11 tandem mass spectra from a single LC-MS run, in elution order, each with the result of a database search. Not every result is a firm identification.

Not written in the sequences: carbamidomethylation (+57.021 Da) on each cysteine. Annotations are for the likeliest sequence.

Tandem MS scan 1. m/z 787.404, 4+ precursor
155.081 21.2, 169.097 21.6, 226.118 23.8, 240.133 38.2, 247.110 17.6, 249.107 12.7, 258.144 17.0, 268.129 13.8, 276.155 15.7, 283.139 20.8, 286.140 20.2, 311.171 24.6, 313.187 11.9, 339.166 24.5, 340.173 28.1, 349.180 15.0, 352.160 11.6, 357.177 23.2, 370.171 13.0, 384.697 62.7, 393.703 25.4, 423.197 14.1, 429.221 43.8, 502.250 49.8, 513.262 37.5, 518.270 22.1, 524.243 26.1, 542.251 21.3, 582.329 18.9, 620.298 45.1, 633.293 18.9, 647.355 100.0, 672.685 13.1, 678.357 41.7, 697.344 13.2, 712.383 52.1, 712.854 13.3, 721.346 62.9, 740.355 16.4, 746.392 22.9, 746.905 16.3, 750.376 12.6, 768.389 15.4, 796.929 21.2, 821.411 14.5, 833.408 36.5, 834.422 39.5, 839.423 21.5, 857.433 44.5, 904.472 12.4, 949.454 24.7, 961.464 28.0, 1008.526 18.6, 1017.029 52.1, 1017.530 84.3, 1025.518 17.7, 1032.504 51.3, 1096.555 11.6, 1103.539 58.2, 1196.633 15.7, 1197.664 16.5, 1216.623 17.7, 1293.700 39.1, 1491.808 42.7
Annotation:
y12^2: 647.355
y21^2+i: 1017.530
y6: 712.383
y21^2: 1017.029
y4: 502.250
b10: 857.433
y14: 1491.808
y21^3: 678.357
y12: 1293.700
b3: 240.133
b6: 513.262
b4: 311.171
internal APG: 226.118
internal SATP: 357.177
b2: 169.097
b10-18: 839.423
internal PG: 155.081
y15^2: 796.929
internal PGAG: 283.139
y21-17^2: 1008.526
y26^2: 1216.623
b12-18: 1025.518
y2-18: 258.144
y2: 276.155
y11: 1196.633
b9-18: 768.389
b8-18: 697.344
internal PGAGS: 370.171
y18^2: 904.472
b13-18: 1096.555
Top candidate: PAAATTTTAAVSAPGAGSATPTPPSATKPLPEEK (90%)

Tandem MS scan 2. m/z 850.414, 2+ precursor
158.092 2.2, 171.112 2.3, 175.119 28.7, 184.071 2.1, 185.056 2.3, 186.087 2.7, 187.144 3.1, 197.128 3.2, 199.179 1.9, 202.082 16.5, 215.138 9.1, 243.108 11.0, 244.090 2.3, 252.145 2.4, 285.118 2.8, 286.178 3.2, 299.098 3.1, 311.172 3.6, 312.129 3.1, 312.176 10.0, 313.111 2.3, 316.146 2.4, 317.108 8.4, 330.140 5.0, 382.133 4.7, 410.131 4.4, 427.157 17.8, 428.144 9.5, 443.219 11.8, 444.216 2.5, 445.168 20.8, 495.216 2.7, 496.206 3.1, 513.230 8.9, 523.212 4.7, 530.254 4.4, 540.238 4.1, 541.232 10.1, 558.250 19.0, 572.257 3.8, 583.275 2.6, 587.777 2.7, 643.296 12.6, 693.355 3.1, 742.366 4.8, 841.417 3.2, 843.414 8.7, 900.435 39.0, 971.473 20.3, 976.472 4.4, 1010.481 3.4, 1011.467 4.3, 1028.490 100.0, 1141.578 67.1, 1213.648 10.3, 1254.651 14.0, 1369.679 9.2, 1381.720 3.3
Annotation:
y10: 1028.490
y11: 1141.578
y8: 900.435
y1: 175.119
b5: 445.168
y9: 971.473
b6: 558.250
b5-18: 427.157
internal NS: 202.082
y12: 1254.651
y5: 643.296
y3: 443.219
b3: 243.108
y2: 312.176
b5-17: 428.144
y13: 1369.679
y7: 843.414
internal NSD: 317.108
b4: 330.140
y6: 742.366
a6: 530.254
y10-17: 1011.467
b6-18: 540.238
y4: 572.257
y10-18: 1010.481
internal NSD-18: 299.098
b4-18: 312.129
internal AN: 186.087
b4-17: 313.111
internal LG: 171.112
y1-17: 158.092
internal NS-18: 184.071
Top candidate: GANSDILGAGTVAEMHR isolated at M+1 (99%)

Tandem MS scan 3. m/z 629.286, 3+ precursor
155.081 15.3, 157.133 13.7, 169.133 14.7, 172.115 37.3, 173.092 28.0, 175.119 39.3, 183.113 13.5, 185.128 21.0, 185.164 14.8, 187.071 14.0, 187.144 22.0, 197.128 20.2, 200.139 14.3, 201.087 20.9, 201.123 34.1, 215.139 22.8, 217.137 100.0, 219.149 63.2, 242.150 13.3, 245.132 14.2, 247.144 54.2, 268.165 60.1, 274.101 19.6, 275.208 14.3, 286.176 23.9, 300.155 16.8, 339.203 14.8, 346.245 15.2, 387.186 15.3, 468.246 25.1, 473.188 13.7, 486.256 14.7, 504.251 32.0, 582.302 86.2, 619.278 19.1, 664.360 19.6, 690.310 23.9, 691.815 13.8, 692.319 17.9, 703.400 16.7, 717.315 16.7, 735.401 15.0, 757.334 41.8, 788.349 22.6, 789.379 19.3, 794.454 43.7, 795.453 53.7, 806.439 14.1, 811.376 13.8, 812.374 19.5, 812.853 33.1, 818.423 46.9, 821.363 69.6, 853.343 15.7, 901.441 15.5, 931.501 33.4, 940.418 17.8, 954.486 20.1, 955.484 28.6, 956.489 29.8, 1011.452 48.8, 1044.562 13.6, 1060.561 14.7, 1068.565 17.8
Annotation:
a2: 217.137
y15^2: 821.363
y14^2: 757.334
y1: 175.119
y15-17^2: 812.853
y5: 504.251
y7: 690.310
y8: 789.379
y6: 619.278
y13^2+i: 692.319
b2: 245.132
y13^2: 691.815
Top candidate: MIQMQTNLDVADNSGAR plus a sodium ion in place of a proton (+21.982 Da), site not determined (90%)

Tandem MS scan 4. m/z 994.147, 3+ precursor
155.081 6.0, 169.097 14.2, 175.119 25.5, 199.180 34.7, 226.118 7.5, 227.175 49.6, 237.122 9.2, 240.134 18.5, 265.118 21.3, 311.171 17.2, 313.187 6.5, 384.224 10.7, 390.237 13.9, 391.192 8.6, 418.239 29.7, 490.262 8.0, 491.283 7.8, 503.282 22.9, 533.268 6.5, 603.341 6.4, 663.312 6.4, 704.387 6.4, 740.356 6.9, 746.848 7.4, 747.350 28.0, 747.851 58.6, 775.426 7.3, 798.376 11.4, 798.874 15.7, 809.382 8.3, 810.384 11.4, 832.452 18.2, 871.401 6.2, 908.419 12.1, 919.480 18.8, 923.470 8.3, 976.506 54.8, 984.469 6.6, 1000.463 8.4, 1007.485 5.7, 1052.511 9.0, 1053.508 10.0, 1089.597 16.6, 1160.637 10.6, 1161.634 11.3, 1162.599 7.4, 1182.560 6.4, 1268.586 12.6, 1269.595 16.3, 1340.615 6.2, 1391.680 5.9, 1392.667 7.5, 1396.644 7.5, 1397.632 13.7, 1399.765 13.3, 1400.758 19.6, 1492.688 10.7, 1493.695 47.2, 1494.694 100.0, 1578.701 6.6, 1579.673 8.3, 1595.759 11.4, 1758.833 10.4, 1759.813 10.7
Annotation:
y10: 976.506
y1: 175.119
y15+i: 1400.758
y9: 919.480
internal PAA: 240.134
y8: 832.452
b4-18: 311.171
y11: 1089.597
b15-18: 1397.632
y15: 1399.765
y12+i: 1161.634
y12: 1160.637
y4-17^2: 237.122
y3: 391.192
b11: 1000.463
y4: 490.262
y7: 775.426
b16: 1578.701
internal AALG: 313.187
y6: 704.387
y5: 603.341
Top candidate: GTIGGSLANNDPSACYPAAALGSGATIVTDR isolated at M+3 (60%) / GTIGGSLANN[+0.9840]DPSACYPAAALGSGATIVTDR isolated at M+2 (15%) / GTIGGSLAN[+0.9840]NDPSACYPAAALGSGATIVTDR isolated at M+2 (10%)
The extra dalton could be deamidation or an isotope peak.

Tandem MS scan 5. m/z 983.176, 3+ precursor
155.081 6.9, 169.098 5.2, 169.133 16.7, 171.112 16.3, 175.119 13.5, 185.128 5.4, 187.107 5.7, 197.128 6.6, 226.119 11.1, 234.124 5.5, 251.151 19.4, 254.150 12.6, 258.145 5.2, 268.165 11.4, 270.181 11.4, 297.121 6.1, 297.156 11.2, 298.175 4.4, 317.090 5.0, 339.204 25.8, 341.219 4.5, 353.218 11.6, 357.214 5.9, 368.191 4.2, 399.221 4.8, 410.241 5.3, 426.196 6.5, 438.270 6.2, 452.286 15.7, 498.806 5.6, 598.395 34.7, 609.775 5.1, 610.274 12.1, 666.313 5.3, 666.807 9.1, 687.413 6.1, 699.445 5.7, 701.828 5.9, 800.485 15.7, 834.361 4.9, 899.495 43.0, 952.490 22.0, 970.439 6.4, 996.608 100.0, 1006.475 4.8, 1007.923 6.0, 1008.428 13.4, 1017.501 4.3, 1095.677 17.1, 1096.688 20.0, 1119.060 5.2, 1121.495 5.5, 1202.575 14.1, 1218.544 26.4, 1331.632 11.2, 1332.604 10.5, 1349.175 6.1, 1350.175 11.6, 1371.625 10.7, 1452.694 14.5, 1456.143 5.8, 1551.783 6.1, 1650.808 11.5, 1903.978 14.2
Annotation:
y10: 996.608
y6: 598.395
b14: 1218.544
y11+i: 1096.688
y11: 1095.677
y8: 800.485
internal PGLIA: 452.286
internal GVL: 270.181
internal PGL: 268.165
b15: 1331.632
b4: 297.156
b3: 226.119
b5: 426.196
y7: 699.445
y10^2: 498.806
b9: 834.361
internal PVTT: 399.221
y7-18^2: 341.219
internal PVT: 298.175
Top candidate: AGPAEGTSYGNGGVLASCSIVPVTTPGLIAK isolated at M+3 (90%)

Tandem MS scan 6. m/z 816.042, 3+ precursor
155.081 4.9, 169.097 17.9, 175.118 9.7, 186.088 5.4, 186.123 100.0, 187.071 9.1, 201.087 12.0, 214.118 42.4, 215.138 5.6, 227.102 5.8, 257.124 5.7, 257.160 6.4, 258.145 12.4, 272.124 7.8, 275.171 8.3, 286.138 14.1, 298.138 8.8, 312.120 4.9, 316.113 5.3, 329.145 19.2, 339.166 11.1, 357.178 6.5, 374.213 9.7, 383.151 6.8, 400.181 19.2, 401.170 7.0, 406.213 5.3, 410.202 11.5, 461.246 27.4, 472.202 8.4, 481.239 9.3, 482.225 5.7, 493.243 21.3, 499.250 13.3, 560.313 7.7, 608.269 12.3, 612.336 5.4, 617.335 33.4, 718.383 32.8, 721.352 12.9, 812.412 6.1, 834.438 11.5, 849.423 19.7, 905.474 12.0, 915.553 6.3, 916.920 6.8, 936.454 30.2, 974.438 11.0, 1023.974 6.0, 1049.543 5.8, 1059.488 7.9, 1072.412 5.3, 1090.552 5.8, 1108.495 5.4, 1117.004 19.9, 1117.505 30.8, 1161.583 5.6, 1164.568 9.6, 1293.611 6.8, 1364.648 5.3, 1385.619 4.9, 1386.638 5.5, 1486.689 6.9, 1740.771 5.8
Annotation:
a2: 186.123
b2: 214.118
y21^2+i: 1117.505
y4: 493.243
y21^2: 1117.004
b4: 400.181
b3: 329.145
internal VDA: 286.138
b5: 499.250
y6: 721.352
y2-17: 258.145
y5: 608.269
y8: 905.474
y7: 834.438
y18^2: 974.438
b5-18: 481.239
internal DA: 187.071
y2: 275.171
y20^2: 1059.488
y14: 1486.689
b4-17: 383.151
y17^2: 916.920
internal AVDA: 357.178
y2-18: 257.160
y19^2: 1023.974
y10: 1090.552
internal AGQ: 257.124
b5-17: 482.225
y11: 1161.583
internal GQ: 186.088
y21-17^2: 1108.495
y3: 406.213
y13: 1385.619
b3-17: 312.120
Top candidate: NVDAVDAFQTSDAGQALLDSMQK with a sodium ion in place of a proton (+21.982 Da); the site is not settled (90%)

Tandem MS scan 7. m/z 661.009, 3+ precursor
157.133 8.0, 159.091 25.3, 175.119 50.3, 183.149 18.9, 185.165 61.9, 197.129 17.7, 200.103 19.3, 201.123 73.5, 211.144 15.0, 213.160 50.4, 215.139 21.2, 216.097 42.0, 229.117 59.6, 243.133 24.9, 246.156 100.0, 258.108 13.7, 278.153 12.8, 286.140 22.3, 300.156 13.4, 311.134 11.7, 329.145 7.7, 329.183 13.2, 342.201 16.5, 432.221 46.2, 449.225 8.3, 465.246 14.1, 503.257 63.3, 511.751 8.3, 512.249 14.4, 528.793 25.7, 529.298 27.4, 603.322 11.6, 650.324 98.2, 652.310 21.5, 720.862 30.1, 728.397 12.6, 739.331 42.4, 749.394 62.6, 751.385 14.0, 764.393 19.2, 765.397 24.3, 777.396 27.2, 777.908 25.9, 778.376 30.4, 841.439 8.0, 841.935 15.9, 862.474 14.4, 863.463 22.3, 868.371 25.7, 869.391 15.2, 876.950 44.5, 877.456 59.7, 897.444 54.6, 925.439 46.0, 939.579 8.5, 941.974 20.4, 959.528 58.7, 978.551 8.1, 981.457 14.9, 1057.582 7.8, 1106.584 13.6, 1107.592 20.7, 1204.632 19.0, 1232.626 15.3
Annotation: no ion series assigned
Top candidate: unidentified

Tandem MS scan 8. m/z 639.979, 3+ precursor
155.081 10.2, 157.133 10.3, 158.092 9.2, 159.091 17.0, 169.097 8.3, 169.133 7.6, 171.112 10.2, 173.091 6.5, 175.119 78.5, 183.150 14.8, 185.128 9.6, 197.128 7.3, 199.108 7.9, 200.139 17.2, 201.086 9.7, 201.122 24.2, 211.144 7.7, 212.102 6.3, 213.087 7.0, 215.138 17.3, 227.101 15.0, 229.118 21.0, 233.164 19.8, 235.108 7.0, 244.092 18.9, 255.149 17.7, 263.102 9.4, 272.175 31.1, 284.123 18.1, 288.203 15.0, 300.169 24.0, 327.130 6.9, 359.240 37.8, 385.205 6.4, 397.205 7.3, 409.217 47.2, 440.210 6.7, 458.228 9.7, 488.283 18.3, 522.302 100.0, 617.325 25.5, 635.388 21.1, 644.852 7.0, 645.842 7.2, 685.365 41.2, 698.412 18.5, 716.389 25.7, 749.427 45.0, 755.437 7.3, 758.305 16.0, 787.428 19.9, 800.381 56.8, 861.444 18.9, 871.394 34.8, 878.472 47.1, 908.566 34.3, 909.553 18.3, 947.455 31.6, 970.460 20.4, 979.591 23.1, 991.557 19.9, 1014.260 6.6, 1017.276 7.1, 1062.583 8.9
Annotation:
y4: 522.302
y1: 175.119
y3: 409.217
y5: 685.365
b8: 871.394
y7: 947.455
b3-18: 300.169
b9: 970.460
a2: 233.164
y1-17: 158.092
Top candidate: LFGTHDEAVFDYLSFR isolated at M+1 (90%)

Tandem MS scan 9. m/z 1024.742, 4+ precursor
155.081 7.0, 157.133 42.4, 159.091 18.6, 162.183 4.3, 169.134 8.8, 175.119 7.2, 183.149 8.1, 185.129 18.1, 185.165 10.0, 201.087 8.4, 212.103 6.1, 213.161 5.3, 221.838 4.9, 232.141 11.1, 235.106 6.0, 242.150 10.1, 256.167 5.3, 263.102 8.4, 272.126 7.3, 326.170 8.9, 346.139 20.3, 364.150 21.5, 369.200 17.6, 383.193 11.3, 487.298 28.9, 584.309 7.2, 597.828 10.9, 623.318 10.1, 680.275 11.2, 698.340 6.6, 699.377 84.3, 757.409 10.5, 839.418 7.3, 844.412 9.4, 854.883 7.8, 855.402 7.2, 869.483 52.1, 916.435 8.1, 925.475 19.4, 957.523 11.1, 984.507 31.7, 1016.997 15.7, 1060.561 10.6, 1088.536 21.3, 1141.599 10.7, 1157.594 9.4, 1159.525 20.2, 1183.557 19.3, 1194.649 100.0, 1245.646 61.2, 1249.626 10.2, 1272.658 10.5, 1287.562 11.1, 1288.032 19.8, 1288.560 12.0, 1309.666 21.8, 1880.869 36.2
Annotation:
y10: 1245.646
a2: 157.133
y21^2: 1159.525
immonium W: 159.091
b2: 185.129
y3: 369.200
y2: 232.141
y6: 757.409
b13: 1249.626
y10^2: 623.318
b6: 584.309
y7-17: 855.402
y1: 175.119
b3: 256.167
Top candidate: AIADNVAMLHGGVIQWTGPVAQMDDSGDPYLDQFIHGR isolated at M+1 (85%)

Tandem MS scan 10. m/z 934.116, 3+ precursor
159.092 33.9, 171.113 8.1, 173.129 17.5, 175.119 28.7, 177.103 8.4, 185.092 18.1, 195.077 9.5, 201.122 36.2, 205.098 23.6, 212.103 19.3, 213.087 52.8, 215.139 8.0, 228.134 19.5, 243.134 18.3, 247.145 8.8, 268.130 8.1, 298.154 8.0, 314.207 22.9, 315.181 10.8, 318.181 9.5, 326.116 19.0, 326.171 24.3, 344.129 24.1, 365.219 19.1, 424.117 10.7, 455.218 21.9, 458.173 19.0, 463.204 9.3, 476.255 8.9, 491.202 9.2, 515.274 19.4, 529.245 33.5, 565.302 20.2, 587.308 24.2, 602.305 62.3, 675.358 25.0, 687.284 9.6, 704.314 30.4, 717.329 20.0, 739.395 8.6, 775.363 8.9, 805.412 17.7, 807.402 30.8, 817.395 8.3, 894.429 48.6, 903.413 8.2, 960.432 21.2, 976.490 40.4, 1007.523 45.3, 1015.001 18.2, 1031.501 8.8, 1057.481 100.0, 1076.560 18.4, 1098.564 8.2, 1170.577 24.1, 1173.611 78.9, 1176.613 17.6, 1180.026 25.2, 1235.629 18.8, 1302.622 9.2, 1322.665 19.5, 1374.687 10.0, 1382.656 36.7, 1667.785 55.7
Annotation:
y9: 1057.481
y5: 602.305
y15: 1667.785
y12: 1382.656
immonium W: 159.092
y9^2: 529.245
b6: 704.314
y1: 175.119
internal PDL: 326.171
internal PMD: 344.129
y10: 1170.577
y8: 960.432
y6: 717.329
y4: 515.274
b2: 212.103
b3-17: 326.116
b4: 458.173
b6-17: 687.284
b2-17: 195.077
b7: 817.395
y7: 903.413
Top candidate: NPMDFVLWKPSTPDLPGWDSPWGR isolated at M+2 (99%)

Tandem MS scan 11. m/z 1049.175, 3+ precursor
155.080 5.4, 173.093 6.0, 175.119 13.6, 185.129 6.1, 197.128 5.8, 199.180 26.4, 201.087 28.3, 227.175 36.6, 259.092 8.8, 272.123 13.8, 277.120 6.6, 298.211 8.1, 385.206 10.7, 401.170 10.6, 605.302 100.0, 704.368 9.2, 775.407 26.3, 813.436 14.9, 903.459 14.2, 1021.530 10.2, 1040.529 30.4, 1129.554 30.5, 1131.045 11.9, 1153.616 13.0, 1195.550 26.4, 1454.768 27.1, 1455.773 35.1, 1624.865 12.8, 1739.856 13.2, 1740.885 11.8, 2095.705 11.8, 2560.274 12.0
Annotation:
y5: 605.302
b2: 227.175
y13+i: 1455.773
y21^2: 1129.554
y9: 1040.529
internal AE: 201.087
y13: 1454.768
a2: 199.180
y7: 775.407
y8: 903.459
internal AEA: 272.123
y1: 175.119
y16: 1739.856
y10: 1153.616
y15: 1624.865
internal LAEA: 385.206
y6: 704.368
internal EE: 259.092
b3: 298.211
internal FE: 277.120
internal LA: 185.129
internal AE-28: 173.093
internal VP: 197.128
internal PG: 155.080
Top candidate: LLAEAEEMGCTTVDGLGMLLHQAVPGFER isolated at M+1 (90%)

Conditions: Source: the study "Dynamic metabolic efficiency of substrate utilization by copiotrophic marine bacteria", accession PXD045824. Species in the dataset: Alteromonas macleodii and Ruegeria pomeroyi DSS-3. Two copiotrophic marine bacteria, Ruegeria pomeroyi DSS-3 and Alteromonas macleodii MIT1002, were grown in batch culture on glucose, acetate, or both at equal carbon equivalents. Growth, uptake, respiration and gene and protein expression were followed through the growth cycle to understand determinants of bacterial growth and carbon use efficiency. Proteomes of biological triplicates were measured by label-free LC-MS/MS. Conditions of this sample: strain: DSS-3; material: cells; medium: acetate. Digestion of the proteins employed trypsin. Instrument = Orbitrap Fusion.